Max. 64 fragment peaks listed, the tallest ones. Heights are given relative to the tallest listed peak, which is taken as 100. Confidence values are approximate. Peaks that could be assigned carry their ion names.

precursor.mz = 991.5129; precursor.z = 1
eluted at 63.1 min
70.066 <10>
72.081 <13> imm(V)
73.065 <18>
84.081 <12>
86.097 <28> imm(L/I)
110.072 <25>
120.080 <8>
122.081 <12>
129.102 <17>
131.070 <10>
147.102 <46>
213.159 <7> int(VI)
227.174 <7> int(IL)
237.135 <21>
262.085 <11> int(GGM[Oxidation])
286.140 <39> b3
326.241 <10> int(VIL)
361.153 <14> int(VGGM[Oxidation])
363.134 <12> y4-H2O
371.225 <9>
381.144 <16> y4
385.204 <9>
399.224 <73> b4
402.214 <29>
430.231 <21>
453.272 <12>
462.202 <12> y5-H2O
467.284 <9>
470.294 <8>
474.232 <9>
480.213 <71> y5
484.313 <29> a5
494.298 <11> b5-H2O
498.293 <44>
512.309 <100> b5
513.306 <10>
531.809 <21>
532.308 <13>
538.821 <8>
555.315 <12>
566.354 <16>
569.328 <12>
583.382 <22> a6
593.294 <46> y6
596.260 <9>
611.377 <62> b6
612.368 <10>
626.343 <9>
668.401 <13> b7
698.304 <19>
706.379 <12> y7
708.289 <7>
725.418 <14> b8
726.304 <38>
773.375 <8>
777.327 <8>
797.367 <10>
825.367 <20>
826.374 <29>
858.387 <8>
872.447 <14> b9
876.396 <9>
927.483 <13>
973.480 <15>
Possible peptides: {"GEVILVGGM[Oxidation]T": "firm, 99%"}
PTMs: oxidation on M9; Precursor error: +0.0 ppm; Explained intensity: 50%; Bond coverage: 7 of 9; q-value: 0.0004; Taxon: Homo sapiens

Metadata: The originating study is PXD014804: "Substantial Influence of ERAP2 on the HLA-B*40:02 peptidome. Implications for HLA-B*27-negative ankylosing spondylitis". Sample source (organism): Homo sapiens. The sample: strain: HMy2.C1R transfected with HLA-B*40:02; material: B lymphoblastoid cells; extract: HLA class I-bound peptides (W6/32 immunoaffinity, acid elution). Protease treatment was omitted before the peptides were measured. Spectra from Q Exactive, fragmentation method HCD.